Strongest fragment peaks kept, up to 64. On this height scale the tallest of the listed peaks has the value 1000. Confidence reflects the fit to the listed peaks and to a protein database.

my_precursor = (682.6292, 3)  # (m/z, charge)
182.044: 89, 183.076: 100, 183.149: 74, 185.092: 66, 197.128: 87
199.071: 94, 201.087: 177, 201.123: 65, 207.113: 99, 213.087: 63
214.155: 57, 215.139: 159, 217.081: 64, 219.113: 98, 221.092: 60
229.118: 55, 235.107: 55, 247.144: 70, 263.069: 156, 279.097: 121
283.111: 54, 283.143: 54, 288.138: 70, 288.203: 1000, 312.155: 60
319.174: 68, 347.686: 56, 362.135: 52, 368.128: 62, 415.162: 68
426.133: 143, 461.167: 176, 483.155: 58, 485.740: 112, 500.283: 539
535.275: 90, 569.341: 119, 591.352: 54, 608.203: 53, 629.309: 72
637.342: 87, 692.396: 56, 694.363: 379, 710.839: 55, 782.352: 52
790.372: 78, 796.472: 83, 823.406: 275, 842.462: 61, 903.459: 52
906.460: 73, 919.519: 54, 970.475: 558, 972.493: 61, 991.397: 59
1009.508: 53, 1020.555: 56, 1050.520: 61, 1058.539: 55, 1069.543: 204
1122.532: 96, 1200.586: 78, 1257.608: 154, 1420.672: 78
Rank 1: EAYDM(ox)YGMVFEGHPDLR
Match confidence: 99%
Other candidates: none found
Modifications: oxidation on M5; Error: -0.1 ppm; Share of listed intensity explained: 72%; Backbone bonds with an ion: 11 of 16; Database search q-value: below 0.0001; Species: Chlorobaculum tepidum; Observed mass: 2044.866 Da
Peak annotations: y2+ at 288.203, y4+ at 500.283, y5+ at 637.342, y5++ at 319.174, y6+ at 694.363, y6++ at 347.686, y7+ at 823.406, y8+ at 970.475, y8++ at 485.740, y9+ at 1069.543, y9++ at 535.275, y10+ at 1200.586, y11+ at 1257.608, y11++ at 629.309, y12+ at 1420.672, y12++ at 710.839, b2+ at 201.087, b2-H2O+ at 183.076, b4-H2O+ at 461.167, b5-H2O+ at 608.203, int. PD-CO at 185.092, int. DL-CO at 201.123, int. AY-CO at 207.113, int. PD at 213.087, int. YG at 221.092, int. DL at 229.118, int. AY at 235.107, int. VF at 247.144, int. DM(ox) at 263.069, int. YD at 279.097, int. GMV at 288.138, int. M(ox)YG at 368.128, int. YDM(ox) at 426.133, int. DM(ox)YG at 483.155

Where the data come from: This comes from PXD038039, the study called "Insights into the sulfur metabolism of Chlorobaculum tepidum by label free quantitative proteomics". The sample was prepared from Chlorobaculum tepidum TLS. Conditions of this sample: material: whole cell lysate; time: 20 hours post incubation. Cleaved with trypsin. The experiment used HCD for fragmentation.